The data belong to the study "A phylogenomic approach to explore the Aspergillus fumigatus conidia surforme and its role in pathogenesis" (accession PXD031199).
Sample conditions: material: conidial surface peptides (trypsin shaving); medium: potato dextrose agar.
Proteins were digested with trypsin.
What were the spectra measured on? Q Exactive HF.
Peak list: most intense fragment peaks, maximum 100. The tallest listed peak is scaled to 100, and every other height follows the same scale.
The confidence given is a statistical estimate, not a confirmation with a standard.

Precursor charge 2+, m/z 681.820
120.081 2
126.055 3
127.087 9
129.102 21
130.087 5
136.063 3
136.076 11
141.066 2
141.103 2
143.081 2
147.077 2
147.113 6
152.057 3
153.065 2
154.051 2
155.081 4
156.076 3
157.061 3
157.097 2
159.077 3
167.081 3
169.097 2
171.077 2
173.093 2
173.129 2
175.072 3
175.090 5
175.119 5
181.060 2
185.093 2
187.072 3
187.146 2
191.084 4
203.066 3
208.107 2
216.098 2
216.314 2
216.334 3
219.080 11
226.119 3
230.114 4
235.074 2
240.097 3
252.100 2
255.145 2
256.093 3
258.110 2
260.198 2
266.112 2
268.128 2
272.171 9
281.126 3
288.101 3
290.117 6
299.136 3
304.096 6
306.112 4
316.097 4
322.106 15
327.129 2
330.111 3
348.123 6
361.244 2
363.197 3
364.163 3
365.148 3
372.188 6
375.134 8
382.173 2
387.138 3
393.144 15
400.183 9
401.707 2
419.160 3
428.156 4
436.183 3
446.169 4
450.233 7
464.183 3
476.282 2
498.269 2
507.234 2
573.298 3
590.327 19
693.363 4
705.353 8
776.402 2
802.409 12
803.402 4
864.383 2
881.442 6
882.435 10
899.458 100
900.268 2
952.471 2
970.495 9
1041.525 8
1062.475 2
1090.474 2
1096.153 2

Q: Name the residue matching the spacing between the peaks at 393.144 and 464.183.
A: Delta = 71.039; match: alanine (A) (residue mass 71.037).

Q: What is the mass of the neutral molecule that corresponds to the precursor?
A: That works out to 1361.625 Da: (m/z − 1.00728) × 2.

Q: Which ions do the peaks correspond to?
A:
m/z 363.197: y3
m/z 476.282: y4
m/z 590.327: y5
m/z 705.353: y6
m/z 802.409: y7
m/z 401.707: y7^2
m/z 899.458: y8
m/z 450.233: y8^2
m/z 970.495: y9
m/z 1041.525: y10
m/z 175.072: b2
m/z 322.106: b3
m/z 393.144: b4
m/z 464.183: b5
m/z 573.298: y5-NH3
m/z 881.442: y8-H2O
m/z 882.435: y8-NH3
m/z 157.061: b2-H2O
m/z 258.110: b3-CH4SO
m/z 304.096: b3-H2O
m/z 375.134: b4-H2O
m/z 400.183: b5-CH4SO
m/z 446.169: b5-H2O
m/z 147.077: a2
m/z 365.148: a4
m/z 436.183: a5
m/z 141.103: AP-CO internal
m/z 143.081: AA internal
m/z 169.097: AP internal
m/z 191.084: M(+15.99)A-CO internal
m/z 219.080: M(+15.99)A internal
m/z 235.074: SM(+15.99) internal
m/z 288.101: SM(+15.99)A-H2O internal
m/z 290.117: M(+15.99)AA internal
m/z 306.112: SM(+15.99)A internal
m/z 327.129: PDN internal
m/z 693.363: PPDNLR internal

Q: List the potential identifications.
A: SSM(+15.99)AAPPDNLRTS (confidence 99%)

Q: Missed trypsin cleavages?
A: The number of missed sites is 1: after R11.

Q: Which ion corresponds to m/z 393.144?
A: At m/z 393.144: b4, corresponding to the first 4 residues (SSMA), charge 1+.

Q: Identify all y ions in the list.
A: y3, y4, y5, y6, y7, y8, y9 and y10.